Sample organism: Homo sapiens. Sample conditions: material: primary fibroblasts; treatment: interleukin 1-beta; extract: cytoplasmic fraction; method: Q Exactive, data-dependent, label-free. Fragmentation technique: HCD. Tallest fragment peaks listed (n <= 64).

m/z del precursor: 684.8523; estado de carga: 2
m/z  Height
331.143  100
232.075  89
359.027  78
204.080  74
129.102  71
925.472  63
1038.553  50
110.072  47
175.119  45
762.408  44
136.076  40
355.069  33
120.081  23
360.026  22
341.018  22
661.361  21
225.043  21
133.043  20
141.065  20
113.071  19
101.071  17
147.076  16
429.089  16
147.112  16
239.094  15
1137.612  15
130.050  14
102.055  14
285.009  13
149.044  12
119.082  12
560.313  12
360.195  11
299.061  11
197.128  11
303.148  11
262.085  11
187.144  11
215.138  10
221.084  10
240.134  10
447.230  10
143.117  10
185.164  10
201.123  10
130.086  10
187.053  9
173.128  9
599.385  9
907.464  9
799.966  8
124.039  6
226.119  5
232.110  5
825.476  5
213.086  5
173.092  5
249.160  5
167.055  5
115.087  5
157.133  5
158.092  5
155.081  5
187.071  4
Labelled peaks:
331.143  b_3
232.075  b_2
204.080  a_2
925.472  y_8
1038.553  y_9
175.119  y_1
762.408  y_7
136.076  imm Y
661.361  y_6
133.043  a_1
101.071  imm Q
560.313  y_5
360.195  y_3
197.128  internal-TI-H2O
303.148  a_3
187.144  internal-TI-CO
215.138  internal-TI
447.230  y_4
201.123  internal-IS
173.128  internal-IS-CO
907.464  y_8-H2O
158.092  y_1-NH3
Peptide: C(cam)AVLYTTISGQR
Confidence: 0.99
Next best: nothing close
Formula: C58H97N17O19S; Theoretical neutral mass: 1367.6867 Da; Precursor mass error: +2.4 ppm; Explained intensity: 51%; Source protein: Protein transport protein Sec24D (SEC24D, O94855); Residues: 747-758; Organism: Homo sapiens; Neutral mass: 1367.690 Da; Residues the ladder does not order: C1-A2, G10-Q11